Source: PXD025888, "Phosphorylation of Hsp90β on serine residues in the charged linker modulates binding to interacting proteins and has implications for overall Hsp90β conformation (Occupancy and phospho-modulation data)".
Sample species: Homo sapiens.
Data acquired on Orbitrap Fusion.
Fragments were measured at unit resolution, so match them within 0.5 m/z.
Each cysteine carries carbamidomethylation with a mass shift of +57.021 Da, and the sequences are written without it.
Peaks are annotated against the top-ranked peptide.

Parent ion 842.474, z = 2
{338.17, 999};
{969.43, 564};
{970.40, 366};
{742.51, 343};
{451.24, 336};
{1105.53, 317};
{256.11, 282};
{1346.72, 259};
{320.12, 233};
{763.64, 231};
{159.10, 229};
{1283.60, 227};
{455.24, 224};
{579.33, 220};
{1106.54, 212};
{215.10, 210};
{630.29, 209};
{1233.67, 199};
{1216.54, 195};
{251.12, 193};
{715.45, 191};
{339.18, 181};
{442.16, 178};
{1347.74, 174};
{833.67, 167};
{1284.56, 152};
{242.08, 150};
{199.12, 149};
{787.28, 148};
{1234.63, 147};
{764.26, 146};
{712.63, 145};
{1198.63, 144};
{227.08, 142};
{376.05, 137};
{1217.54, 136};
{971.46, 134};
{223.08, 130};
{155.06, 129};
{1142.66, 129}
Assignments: y1 +K[Label:13C(6)15N(2)] 155.06, y2 +T 256.11, y3 +W 442.16, y5 +ST 630.29, y8 +PLE 969.43, y9 +K[Label:13C(6)15N(2)] 1105.53, y10 +Q 1233.67, y11 +L 1346.72, y12 2+ +H 742.51, b3 +SLH 338.17, b4 +L 451.24, b5 +Q 579.33, b6 +K[Label:13C(6)15N(2)] 715.45, y10-NH3 1216.54, b3-H2O 320.12, precursor-H2O 2+ 833.67, imm. W 159.10, y8 13C 970.40, y9 13C 1106.54, y10-NH3 13C 1217.54, y10 13C 1234.63, y11 13C 1347.74
Best candidate: SLHLQK[Label:13C(6)15N(2)]PLESTWTK[Label:13C(6)15N(2)]
Confidence in the match: confident, 99%
Matched intensity: 67%
Protein match: U3 small nucleolar RNA-associated protein 25 homolog (UTP25, Q68CQ4)
Neutral mass: 1682.933 Da